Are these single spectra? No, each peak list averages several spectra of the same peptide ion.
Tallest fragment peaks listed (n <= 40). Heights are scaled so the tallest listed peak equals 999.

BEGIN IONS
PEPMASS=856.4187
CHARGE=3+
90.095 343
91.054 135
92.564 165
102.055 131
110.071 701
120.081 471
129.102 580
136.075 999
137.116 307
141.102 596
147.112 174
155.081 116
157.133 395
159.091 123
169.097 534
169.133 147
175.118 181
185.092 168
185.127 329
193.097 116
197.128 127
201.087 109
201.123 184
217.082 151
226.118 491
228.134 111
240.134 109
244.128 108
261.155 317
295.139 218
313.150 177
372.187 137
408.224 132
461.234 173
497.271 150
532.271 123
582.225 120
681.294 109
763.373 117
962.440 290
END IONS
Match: ALPAGSLAMIVGGHSQDPVCMAAENK
Certainty: highly likely
Monoisotopic mass: 2566.2342 Da
Bonds covered: 7 of 25
Protein match: Protein UshA (ushA, P07024)
Taxon: Escherichia coli
Fragment matches:
immonium H 110.071
y1-H2O 129.102
int(PAG) 226.118
a2 157.133
b2 185.127
y2 261.155
y9 962.440
int(PAGS) 313.150
y1 147.112
y4 461.234
b6 497.271
y3-H2O 372.187
immonium E 102.055
y5 532.271
y2-NH3 244.128

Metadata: Origin (species): Escherichia coli. The method of fragmentation was HCD.